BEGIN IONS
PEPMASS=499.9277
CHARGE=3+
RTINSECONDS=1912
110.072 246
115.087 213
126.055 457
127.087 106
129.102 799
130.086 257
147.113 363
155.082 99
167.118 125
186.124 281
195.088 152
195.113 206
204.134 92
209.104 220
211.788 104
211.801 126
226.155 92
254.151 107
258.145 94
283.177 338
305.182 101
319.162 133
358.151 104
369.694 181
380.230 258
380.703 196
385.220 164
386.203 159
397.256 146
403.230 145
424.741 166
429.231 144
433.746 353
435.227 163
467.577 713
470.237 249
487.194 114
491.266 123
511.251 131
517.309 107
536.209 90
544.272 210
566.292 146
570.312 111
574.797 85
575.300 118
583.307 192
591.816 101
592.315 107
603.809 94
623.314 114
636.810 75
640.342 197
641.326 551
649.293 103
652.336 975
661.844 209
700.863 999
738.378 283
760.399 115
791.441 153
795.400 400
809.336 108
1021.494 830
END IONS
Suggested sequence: PPPGKPQ(+0.98)GPPPQGDK (confidence 99%)
Mods: deamidation on Q7; Elemental formula: C67H104N18O21; Calculated mass: 1496.7623 Da; Error: -0.7 ppm; Intensity explained: 64%; Measured neutral mass: 1496.761 Da; Residues whose order the peaks leave open: P6-Q7, P11-Q12, G13-D14
Ions assigned:
- int(PG-CO), 127.087
- y1-H2O, 129.102
- y1-NH3, 130.086
- y1, 147.113
- int(PG), 155.082
- a2, 167.118
- int(GK), 186.124
- b2, 195.113
- int(KP), 226.155
- int(PGK), 283.177
- y3, 319.162
- y7++, 369.694
- int(PPGK), 380.230
- b8++, 380.703
- b9++, 429.231
- y13+++, 435.227
- y14+++, 467.577
- y10++, 511.251
- y5, 544.272
- y11-H2O++, 566.292
- y11++, 575.300
- y12++, 603.809
- y6-H2O, 623.314
- y6, 641.326
- y13++, 652.336
- y14++, 700.863
- y7, 738.378
- b8, 760.399
- y8, 795.400
- y10, 1021.494

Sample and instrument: The biological source of the sample is Homo sapiens. Recorded for this sample: material: stimulated saliva; extract: LysC and trypsin digest; method: nano-LC C18 reversed phase, Q Exactive HF, top12 DDA HCD. Fragmentation type: HCD.